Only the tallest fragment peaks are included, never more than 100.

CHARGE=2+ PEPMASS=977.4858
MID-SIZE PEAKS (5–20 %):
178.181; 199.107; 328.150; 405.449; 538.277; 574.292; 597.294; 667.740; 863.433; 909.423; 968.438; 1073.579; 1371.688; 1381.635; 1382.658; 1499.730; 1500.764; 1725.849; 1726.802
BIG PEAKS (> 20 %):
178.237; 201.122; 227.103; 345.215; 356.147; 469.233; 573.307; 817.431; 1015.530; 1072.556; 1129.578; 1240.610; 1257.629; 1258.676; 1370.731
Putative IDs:
  EVPEELQGGPTPFPMPTK (confidence 99%)
Intensity explained: 75%
Bonds covered: 9 of 17
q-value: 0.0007
Observed mass: 1952.957 Da
Fragment ions: int. PT = 199.107, a2 = 201.122, int. PE = 227.103, y3 = 345.215, int. PEE = 356.147, int. PEEL = 469.233, y5 = 573.307, int. PEELQ = 597.294, y7 = 817.431, y16²⁺ = 863.433, y9 = 1015.530, y10 = 1072.556, y11 = 1129.578, y12-NH3 = 1240.610, y12 = 1257.629, y13 = 1370.731, y16 = 1725.849

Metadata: The origin of the sample is Pyropia haitanensis. The digest was prepared with trypsin. Acquired on Orbitrap Fusion Lumos with HCD.